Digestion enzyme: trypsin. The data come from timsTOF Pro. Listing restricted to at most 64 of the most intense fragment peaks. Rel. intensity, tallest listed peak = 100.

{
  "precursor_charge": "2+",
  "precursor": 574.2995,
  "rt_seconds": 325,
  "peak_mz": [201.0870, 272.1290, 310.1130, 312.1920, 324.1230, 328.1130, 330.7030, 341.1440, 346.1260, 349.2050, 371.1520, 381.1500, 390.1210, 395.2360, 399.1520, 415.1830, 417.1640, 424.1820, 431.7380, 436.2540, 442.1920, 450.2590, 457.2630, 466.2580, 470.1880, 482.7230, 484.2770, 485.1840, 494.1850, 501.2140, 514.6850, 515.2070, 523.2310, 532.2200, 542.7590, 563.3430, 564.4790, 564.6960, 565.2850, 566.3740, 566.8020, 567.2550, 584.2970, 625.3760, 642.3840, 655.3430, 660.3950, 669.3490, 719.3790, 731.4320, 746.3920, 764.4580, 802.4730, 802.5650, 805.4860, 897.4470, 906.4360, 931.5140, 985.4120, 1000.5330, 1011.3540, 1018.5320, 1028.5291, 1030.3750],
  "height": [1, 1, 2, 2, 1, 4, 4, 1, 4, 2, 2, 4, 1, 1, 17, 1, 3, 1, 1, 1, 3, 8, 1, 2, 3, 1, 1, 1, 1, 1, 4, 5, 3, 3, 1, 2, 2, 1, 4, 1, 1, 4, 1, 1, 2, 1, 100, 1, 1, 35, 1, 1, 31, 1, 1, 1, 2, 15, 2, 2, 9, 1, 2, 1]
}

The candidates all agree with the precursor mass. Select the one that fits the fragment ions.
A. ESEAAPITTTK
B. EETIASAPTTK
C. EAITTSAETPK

The answer is A, ESEAAPITTTK.

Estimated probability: 0.99
Fragment annotation: 349.21 = y3 +TTK | 450.26 = y4 +T | 563.34 = y5 +I | 660.40 = y6 +P | 330.70 = y6++ | 731.43 = y7 +A | 802.47 = y8 +A | 931.51 = y9 +E | 466.26 = y9++ | 346.13 = b3 +ESE | 417.16 = b4 +A | 642.38 = y6-H2O | 1000.53 = y10-H2O | 328.11 = b3-H2O | 399.15 = b4-H2O | 470.19 = b5-H2O | 565.29 = prec-H2O++ | 201.09 = int. EA | 312.19 = int. PIT